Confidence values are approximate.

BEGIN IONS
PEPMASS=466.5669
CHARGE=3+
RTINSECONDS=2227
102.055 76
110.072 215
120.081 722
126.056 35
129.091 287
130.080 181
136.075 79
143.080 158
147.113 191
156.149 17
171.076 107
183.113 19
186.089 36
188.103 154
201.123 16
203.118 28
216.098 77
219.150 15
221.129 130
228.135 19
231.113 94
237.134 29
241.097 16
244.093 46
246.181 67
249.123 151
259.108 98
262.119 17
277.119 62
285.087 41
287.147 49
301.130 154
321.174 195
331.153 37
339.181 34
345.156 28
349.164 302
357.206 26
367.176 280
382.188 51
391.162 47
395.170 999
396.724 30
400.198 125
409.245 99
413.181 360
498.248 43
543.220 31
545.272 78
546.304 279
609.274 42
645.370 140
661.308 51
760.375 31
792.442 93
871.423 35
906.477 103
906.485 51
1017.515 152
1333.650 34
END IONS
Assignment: NTFENFVHYVK
Confidence in the match: 99%
Not ruled out: none found
Calculated mass: 1396.6776 Da | Share of listed intensity explained: 37% | Cleavages seen: 8 of 10 | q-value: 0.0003 | Precursor neutral mass: 1396.679 Da
Assignments: {"imm F": 120.081, "y4": 546.304, "imm H": 110.072, "y1": 147.113, "a2": 188.103, "y8-H2O": 1017.515, "y5": 645.370, "internal-VHY": 400.198, "y3": 409.245, "y6": 792.442, "imm Y": 136.075, "b2": 216.098, "imm E": 102.055, "y2": 246.181, "y7": 906.485, "internal-FEN": 391.162, "internal-NFVH": 498.248, "y6++": 396.724, "b3-H2O": 345.156}

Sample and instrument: Proteolytic enzyme: trypsin.